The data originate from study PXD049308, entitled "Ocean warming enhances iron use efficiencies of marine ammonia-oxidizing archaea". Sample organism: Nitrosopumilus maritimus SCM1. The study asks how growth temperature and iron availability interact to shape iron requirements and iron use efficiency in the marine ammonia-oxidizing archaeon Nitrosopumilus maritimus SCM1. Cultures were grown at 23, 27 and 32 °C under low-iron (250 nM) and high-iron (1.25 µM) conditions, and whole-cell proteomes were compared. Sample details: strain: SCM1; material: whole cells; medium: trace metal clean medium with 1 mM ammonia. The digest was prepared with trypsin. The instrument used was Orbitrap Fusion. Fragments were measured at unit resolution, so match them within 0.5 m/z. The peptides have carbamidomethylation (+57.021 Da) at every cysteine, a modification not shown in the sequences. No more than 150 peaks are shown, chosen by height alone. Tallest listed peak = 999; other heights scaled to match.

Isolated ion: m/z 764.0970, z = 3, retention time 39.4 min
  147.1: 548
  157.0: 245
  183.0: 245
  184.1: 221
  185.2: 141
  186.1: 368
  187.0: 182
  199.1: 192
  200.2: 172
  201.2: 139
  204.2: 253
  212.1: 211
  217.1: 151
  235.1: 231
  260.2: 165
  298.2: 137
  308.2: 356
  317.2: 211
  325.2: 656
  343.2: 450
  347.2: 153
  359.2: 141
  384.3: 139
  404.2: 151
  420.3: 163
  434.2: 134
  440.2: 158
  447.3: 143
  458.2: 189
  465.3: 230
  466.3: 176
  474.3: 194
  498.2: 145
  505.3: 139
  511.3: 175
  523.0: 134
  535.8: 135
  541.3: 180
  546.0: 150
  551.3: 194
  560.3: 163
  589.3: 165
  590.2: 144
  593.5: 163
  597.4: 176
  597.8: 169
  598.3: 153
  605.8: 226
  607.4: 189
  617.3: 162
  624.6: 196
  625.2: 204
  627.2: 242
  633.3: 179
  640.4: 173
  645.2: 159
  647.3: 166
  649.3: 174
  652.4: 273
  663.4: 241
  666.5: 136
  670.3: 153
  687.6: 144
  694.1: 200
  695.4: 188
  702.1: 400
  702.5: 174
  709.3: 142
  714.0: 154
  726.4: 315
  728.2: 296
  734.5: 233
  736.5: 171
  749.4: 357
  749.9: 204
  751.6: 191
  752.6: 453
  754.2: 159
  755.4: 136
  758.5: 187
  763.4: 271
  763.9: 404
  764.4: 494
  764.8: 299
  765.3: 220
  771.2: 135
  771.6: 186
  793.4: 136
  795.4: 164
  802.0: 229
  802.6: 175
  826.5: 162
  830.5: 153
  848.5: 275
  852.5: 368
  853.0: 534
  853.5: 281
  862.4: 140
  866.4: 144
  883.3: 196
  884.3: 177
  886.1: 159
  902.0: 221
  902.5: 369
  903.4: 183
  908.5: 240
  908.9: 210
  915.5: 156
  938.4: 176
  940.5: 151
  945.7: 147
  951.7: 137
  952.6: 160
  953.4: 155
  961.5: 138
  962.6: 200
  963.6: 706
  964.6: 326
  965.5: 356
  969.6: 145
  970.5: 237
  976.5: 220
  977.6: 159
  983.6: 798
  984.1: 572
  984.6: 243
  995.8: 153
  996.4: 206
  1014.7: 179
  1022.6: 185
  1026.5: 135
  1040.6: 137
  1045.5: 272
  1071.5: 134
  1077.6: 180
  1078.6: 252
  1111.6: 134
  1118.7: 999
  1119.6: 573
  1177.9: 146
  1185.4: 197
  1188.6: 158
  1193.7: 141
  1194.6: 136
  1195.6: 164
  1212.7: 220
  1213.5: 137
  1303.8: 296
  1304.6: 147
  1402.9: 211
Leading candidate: NPIYVTTVVGKPILEDAYIGK (almost certain)
Calculated mass: 2289.2620 Da
Error: +3.1 ppm
Share of listed intensity explained: 26%
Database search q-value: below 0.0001
Source protein: UbiD family decarboxylase (Nmar_0555, A9A238)
Residues whose order the peaks leave open: P12-I13, A17-Y18
Labelled peaks: 147.1 y1 +K, 204.2 y2 +G, 317.2 y3 +I, 551.3 y5 +AY, 666.5 y6 +D, 795.4 y7 +E, 908.5 y8 +L, 1118.7 y10 +PI, 1303.8 y12 +GK, 652.4 y12^2, 1402.9 y13 +V, 702.1 y13^2, 751.6 y14^2 +V, 802.0 y15^2 +T, 852.5 y16^2 +T, 902.0 y17^2 +V, 983.6 y18^2 +Y, 726.4 y20^3 +PI, 212.1 b2 +NP, 325.2 b3 +I, 523.0 b10^2, 186.1 y2-18, 308.2 b3-17, 969.6 b9-18, 1119.6 y10 M+1, 1304.6 y12 M+1